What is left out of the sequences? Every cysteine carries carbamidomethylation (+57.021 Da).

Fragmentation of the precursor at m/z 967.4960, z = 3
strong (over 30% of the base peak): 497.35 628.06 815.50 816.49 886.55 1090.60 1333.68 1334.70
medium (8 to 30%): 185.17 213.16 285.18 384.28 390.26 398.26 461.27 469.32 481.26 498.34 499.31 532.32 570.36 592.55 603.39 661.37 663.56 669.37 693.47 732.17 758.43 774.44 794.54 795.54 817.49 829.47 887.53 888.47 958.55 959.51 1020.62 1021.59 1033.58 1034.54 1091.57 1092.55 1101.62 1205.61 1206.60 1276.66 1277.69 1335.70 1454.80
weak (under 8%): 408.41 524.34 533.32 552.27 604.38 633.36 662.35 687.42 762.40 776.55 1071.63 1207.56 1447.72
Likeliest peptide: VIVGGAPVTPEYAAEIGADGFAPDAGSAAVK (confidence 0.99)
Mods: none
Elemental formula: C130H202N32O43
Monoisotopic mass: 2899.4604 Da
Error: +2.0 ppm
Share of listed intensity explained: 69%
Bond coverage: 18 of 30
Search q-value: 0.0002
Observed mass: 2899.466 Da
Fragment ions: 185.17 = a2, 213.16 = b2, 469.32 = a6, 497.35 = b6, 498.34 = b6 isotope, 532.32 = y6, 533.32 = y6 isotope, 592.55 = b12++, 603.39 = y7, 604.38 = y7 isotope, 628.06 = b13++, 663.56 = b14++, 693.47 = b8, 776.55 = b9-H2O, 794.54 = b9, 795.54 = b9 isotope, 815.50 = y9, 816.49 = y9 isotope, 886.55 = y10, 887.53 = y10 isotope, 1020.62 = b11, 1021.59 = b11 isotope, 1033.58 = y11, 1034.54 = y11 isotope, 1090.60 = y12, 1091.57 = y12 isotope, 1205.61 = y13, 1206.60 = y13 isotope, 1276.66 = y14, 1277.69 = y14 isotope, 1333.68 = y15, 1334.70 = y15 isotope, 1454.80 = b15

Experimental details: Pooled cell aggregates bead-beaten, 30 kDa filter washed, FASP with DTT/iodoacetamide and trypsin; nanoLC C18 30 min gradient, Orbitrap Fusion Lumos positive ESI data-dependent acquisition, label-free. Sample details: organism: enrichment culture (Acetobacterium wieringae and Comamonas sp.); material: cells; medium: H2/bicarbonate minimal medium; treatment: isoprene; time: 10 days. Enzyme used for proteolysis: trypsin. Instrument used: Orbitrap Fusion Lumos. Fragmentation used: HCD. Fragment m/z values are accurate only to about 0.5.